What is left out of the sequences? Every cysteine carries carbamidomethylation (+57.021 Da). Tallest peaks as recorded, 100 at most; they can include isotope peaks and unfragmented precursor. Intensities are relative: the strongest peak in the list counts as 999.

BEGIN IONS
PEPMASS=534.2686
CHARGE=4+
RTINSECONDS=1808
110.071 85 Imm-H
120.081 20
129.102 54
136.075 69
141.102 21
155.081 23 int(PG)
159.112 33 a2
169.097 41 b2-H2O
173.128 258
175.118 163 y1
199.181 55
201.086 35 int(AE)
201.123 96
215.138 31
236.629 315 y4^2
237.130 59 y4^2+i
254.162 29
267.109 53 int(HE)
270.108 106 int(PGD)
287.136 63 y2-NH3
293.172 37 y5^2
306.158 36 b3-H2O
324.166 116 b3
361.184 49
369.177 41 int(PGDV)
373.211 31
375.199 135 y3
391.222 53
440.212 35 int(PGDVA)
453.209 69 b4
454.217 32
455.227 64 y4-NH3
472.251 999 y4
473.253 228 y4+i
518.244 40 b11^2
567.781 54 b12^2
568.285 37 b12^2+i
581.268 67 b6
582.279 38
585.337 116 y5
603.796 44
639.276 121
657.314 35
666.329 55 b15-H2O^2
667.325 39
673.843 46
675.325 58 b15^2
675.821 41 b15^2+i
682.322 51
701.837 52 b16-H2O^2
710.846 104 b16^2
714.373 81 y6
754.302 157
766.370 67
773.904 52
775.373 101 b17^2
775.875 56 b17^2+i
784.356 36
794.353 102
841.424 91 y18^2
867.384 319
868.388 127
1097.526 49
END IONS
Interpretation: SVHEGAGKPGDVAGSAELPAER (high, 99%)
PTMs: none
Theoretical neutral mass: 2133.0451 Da
Error: +0.1 ppm
Share of listed intensity explained: 64%
Bond coverage: 11 of 21
Protein: Phosphatidylserine synthase, putative (TGME49_273540, S8GA55)
Location: 107-128

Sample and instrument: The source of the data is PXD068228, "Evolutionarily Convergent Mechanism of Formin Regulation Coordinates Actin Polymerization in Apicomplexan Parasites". The sample derives from Toxoplasma gondii ME49. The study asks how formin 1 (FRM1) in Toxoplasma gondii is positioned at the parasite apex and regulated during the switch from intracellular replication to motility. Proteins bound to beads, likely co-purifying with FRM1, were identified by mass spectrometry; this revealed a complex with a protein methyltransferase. Conditions of this sample: strain: ME49; extract: in-gel tryptic digest. Digestion was done with trypsin. Data were collected on Orbitrap Eclipse.